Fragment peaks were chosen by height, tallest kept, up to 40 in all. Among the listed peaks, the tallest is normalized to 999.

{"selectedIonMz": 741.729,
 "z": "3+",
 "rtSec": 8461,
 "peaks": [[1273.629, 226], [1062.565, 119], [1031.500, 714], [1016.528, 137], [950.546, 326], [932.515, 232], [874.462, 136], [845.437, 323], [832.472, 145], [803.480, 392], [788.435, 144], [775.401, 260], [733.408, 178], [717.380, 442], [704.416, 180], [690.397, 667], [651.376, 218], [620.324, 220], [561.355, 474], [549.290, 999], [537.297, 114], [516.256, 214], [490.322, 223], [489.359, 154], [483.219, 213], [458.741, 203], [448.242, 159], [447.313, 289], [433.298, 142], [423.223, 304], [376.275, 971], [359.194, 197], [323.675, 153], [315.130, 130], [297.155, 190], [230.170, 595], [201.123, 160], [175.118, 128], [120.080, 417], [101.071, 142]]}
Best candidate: (+229.16)-SMTPAQADLEFLENAK(+229.16)
Est. probability: 99%
PTMs: a TMT 6/10/11-plex tag on the N-terminus and a TMT 6/10/11-plex tag on K16
Calculated monoisotopic mass: 2222.1659 Da
Backbone bonds with an ion: 11 of 15
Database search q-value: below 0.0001
From protein: Protein 4.1 (EPB41, A0ABI7ZZS3)
Position in protein: 377-392
Protein's organism: Felis catus
Neutral mass: 2222.165 Da
Order not shown by the fragments: S1-M2, P4-A5, A7-D8, L9-E10
Annotation: [(549.29, "b3"), (376.28, "y1"), (1031.50, "b8"), (690.40, "y4"), (230.17, "intact tag"), (561.36, "y3"), (717.38, "b5"), (120.08, "F immonium"), (803.48, "y5"), (950.55, "y6"), (845.44, "b6"), (447.31, "y2"), (1273.63, "b10"), (483.22, "internal-PAQAD"), (297.16, "internal-PAQ"), (448.24, "b2"), (101.07, "Q immonium"), (315.13, "internal-QAD"), (1062.57, "y7-NH3")]

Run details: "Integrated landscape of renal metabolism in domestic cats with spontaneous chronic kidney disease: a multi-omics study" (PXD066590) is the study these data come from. Species sampled: Felis catus. Sample details: material: kidney cortex. The digest was prepared with trypsin. The instrument was Orbitrap Fusion Lumos.